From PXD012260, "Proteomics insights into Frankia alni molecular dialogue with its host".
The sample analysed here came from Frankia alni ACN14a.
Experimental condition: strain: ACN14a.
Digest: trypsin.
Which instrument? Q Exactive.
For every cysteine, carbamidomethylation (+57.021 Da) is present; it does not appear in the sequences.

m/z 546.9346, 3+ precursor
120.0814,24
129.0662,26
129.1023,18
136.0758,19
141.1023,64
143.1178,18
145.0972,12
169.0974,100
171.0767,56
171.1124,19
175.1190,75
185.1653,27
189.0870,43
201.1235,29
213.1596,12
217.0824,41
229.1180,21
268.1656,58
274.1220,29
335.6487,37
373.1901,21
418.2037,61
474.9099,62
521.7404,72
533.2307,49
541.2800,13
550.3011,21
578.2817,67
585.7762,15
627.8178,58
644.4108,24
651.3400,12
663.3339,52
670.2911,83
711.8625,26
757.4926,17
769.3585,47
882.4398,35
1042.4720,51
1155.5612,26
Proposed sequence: TDPAVICLVHDGADR
Posterior probability: 0.99
Formula: C68H111N21O24S; Calculated monoisotopic mass: 1637.7832 Da; Error: -0.7 ppm; Bond coverage: 11 of 14; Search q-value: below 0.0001; Taxon: Frankia alni; Measured neutral mass: 1637.782 Da; Order not fixed by the main ion series: T1-D2, G12-D14
Ions assigned: [(169.0974, "internal PA"), (670.2911, "y6"), (175.1190, "y1"), (521.7404, "y9^2"), (578.2817, "y10^2"), (141.1023, "internal PA-CO"), (474.9099, "y13^3"), (418.2037, "y4"), (268.1656, "internal PAV"), (627.8178, "y11^2"), (663.3339, "y12^2"), (1042.4720, "y9"), (533.2307, "y5"), (769.3585, "y7"), (189.0870, "a2"), (217.0824, "b2"), (335.6487, "y6^2"), (882.4398, "y8"), (274.1220, "internal IC"), (185.1653, "internal VI-CO"), (711.8625, "y13^2"), (129.0662, "internal GA"), (1155.5612, "y10"), (373.1901, "internal VIC"), (171.1124, "internal AV"), (143.1178, "internal AV-CO"), (541.2800, "internal PAVIC"), (213.1596, "internal VI")]